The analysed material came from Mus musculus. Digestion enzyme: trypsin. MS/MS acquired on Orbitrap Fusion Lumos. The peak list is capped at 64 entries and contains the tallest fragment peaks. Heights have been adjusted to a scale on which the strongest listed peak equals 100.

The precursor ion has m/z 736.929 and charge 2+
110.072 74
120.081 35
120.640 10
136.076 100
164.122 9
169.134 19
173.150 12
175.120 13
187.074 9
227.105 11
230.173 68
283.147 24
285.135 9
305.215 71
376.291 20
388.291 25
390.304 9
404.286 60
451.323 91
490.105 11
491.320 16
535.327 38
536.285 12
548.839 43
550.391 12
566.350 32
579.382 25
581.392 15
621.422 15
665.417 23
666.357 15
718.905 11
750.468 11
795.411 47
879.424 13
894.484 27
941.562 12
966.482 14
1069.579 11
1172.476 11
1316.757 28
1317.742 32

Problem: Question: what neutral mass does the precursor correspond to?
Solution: By the relation M = (m/z − 1.00728) × 2, M is 1471.843 Da.

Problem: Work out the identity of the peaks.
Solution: 451.323: y1 +K[TMTpro], 579.382: y2 +Q, 1069.579: y6, 404.286: b1 +[TMTpro]-V, 535.327: b2 +M, 795.411: b4 +ME, 894.484: b5 +V, 376.291: a1, 305.215: cleaved tag

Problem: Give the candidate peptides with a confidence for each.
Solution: [TMTpro]-VMMEVQK[TMTpro]
Assignment confidence: very high

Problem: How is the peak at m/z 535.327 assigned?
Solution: mz=535.327; ion=b2; description=the first 2 residues (VM), charge 1+

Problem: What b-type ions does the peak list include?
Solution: b1, b2, b4 and b5.

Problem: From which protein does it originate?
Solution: Mediator of RNA polymerase II transcription subunit 7 (Med7, Q9CZB6), residues 137 to 143.

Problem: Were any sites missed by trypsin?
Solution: Count: 0.